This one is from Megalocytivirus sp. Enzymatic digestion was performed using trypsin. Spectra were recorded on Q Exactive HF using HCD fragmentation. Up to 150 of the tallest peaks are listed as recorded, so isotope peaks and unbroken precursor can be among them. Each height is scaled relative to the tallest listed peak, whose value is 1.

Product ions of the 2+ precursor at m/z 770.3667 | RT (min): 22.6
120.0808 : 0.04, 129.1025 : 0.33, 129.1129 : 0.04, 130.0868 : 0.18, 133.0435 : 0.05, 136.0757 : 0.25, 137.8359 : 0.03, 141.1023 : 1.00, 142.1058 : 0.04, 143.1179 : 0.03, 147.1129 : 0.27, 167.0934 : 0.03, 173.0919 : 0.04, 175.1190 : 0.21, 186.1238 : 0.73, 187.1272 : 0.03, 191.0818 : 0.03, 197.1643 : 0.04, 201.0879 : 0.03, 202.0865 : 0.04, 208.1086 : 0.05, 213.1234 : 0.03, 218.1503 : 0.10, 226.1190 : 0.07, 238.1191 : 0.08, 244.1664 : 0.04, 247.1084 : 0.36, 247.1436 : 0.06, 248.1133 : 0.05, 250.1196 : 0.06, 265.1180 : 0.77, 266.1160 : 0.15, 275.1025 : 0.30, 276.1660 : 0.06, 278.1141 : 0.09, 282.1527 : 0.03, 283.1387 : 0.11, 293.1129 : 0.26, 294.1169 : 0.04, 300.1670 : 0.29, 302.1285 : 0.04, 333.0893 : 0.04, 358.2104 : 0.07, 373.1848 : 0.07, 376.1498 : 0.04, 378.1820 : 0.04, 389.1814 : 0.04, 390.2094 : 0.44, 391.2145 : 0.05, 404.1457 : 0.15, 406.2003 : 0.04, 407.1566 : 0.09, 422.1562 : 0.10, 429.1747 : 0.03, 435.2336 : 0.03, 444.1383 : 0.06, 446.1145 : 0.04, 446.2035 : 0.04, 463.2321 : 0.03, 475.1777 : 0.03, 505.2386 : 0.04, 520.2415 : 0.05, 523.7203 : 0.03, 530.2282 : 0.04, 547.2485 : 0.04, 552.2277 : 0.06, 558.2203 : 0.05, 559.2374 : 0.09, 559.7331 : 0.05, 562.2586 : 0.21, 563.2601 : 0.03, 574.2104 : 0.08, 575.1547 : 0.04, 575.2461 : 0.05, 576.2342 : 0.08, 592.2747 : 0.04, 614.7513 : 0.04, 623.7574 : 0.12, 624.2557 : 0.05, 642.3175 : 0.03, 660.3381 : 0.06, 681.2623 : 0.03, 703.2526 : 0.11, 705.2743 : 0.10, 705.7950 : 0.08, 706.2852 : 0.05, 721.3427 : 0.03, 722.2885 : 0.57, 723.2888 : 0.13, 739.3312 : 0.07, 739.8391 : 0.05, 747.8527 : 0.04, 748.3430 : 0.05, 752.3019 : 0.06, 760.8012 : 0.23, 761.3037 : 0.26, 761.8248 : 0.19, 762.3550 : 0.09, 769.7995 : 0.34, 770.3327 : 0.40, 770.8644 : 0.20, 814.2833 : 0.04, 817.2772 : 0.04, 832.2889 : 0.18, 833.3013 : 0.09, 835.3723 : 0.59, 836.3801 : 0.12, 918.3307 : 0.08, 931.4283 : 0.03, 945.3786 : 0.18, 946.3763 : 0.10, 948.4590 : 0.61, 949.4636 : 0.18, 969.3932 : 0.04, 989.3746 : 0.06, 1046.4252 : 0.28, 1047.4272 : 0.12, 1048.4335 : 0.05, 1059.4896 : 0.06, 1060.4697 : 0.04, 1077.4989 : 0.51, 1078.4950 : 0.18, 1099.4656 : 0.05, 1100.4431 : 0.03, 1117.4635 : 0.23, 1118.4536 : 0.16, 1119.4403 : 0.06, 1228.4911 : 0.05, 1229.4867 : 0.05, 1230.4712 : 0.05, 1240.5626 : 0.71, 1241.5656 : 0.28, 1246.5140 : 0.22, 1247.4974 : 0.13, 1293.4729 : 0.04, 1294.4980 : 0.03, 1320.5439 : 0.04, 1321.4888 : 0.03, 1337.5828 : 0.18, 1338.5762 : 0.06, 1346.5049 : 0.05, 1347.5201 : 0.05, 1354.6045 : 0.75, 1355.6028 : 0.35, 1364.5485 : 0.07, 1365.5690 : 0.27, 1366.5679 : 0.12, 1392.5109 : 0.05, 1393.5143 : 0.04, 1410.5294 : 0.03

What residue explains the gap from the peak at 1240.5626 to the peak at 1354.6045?
Peak-to-peak difference 114.0419; matches asparagine (N), residue mass 114.0429.

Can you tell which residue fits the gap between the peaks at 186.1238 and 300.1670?
A difference of 114.0432 is observed; it matches asparagine (N), residue mass 114.0429.

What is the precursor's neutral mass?
The calculation (m/z − 1.00728) × 2 returns 1538.719 Da.

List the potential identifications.
[+57.0215]-KNYELLC[+57.0215]GDNTR - fairly high; else K[+57.0215]NYELLC[+57.0215]GDNTR - very low
Same sequence; the site is what is uncertain.

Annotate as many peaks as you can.
immonium R (129.1129), immonium C(cam) (133.0435), immonium Y (136.0757), y(1)+ (175.1190), b(1)+ (186.1238), b(1)+ 13C (187.1272), internal NY-CO (250.1196), internal YE-CO (265.1180), internal YE-H2O (275.1025), y(2)+ (276.1660), internal NY (278.1141), b(2)-H2O+ (282.1527), b(2)-NH3+ (283.1387), internal YE (293.1129), internal YE 13C (294.1169), b(2)+ (300.1670), internal C[+57.0215]GD (333.0893), y(3)-NH3+ (373.1848), y(3)+ (390.2094), y(3)+ 13C (391.2145), internal YEL (406.2003), internal NYE (407.1566), a(3)+ (435.2336), b(3)-NH3+ (446.2035), b(3)+ (463.2321), y(4)+ (505.2386), internal NYEL (520.2415), y(5)+ (562.2586), y(5)+ 13C (563.2601), b(4)-NH3+ (575.2461), b(4)+ (592.2747), y(6)+ (722.2885), y(6)+ 13C (723.2888), y(7)+ (835.3723), y(7)+ 13C (836.3801), y(8)-NH3+ (931.4283), y(8)+ (948.4590), y(8)+ 13C (949.4636), y(9)-H2O+ (1059.4896), y(9)-NH3+ (1060.4697), y(9)+ (1077.4989), y(9)+ 13C (1078.4950), y(10)+ (1240.5626), y(10)+ 13C (1241.5656), y(11)-NH3+ (1337.5828), y(11)-NH3+ 13C (1338.5762), y(11)+ (1354.6045), y(11)+ 13C (1355.6028)

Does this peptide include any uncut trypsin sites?
missed=1; after K1.

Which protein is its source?
Serotransferrin (TF, Q29443, Bos taurus), residues 244 to 255.